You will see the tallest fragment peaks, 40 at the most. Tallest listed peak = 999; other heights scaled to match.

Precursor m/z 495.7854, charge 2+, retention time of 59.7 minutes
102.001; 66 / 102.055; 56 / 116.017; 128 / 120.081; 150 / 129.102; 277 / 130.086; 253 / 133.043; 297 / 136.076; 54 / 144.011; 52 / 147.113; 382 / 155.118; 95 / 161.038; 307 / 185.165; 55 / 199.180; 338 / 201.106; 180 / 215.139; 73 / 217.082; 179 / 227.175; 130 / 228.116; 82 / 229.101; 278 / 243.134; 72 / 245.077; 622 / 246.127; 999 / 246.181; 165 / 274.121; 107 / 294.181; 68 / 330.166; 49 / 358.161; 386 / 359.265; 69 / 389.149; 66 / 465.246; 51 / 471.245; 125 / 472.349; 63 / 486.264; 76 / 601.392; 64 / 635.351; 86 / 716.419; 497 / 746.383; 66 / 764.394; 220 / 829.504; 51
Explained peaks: 147.113 (y1); 199.180 (a2); 129.102 (y1-H2O); 130.086 (y1-NH3); 764.394 (y7); 120.081 (Imm-F); 227.175 (b2); 635.351 (y6); 294.181 (y2); 746.383 (y7-H2O); 102.055 (Imm-E); 465.246 (y4)
Sequences that fit:
1. IIEGLGNFK - 0.99
Mods: none; Formula: C46H75N11O13; Monoisotopic mass: 989.5546 Da; Precursor mass error: +1.7 ppm; Intensity explained: 28%; Bond coverage: 5 of 8; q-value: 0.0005; Source protein: PAZ domain containing protein (Bm4557, A0A7I4KHG5); Protein positions: 262-270; Protein's organism: Brugia malayi; Precursor neutral mass: 989.556 Da
Probably mixed in: C(cam)IDELLVK/2 at m/z 495.27, with 246.181 (y2); 274.121 (b2); 359.265 (y3); 389.149 (b3); 472.349 (y4); 601.392 (y5); 716.419 (y6); 829.504 (y7)

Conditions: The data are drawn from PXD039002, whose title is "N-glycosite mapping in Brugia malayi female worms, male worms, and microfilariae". The sample analysed here came from Brugia malayi. Sample conditions: material: microfilariae; time: microfilariae; treatment: PNGase F deglycosylation in 18O water; extract: total tryptic peptides (no enrichment). The enzyme used for digestion was trypsin. Fragment spectra were generated by HCD and measured on Q Exactive.